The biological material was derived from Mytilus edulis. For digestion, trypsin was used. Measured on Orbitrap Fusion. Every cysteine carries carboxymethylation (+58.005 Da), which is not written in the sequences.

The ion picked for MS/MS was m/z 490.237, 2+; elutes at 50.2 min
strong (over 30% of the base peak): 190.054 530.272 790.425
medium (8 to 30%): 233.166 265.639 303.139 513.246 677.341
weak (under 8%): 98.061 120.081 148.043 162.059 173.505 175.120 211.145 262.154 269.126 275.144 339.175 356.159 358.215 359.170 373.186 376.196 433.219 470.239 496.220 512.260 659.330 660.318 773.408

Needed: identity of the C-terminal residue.
Arginine [R].

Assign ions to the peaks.
175.12 = y1, 262.15 = y2, 376.20 = y3, 433.22 = y4, 530.27 = y5, 265.64 = y5^2, 677.34 = y6, 339.18 = y6^2, 790.43 = y7, 190.05 = b1, 303.14 = b2, 359.17 = y3-NH3, 512.26 = y5-H2O, 513.25 = y5-NH3, 659.33 = y6-H2O, 660.32 = y6-NH3, 162.06 = a1, 275.14 = a2, 269.13 = int(PGN), 356.16 = int(PGNS), 358.22 = int(LFP), 120.08 = imm F

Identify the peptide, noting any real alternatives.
{"(ac)-M(ox)LFPGNSR": "firm, 99%"}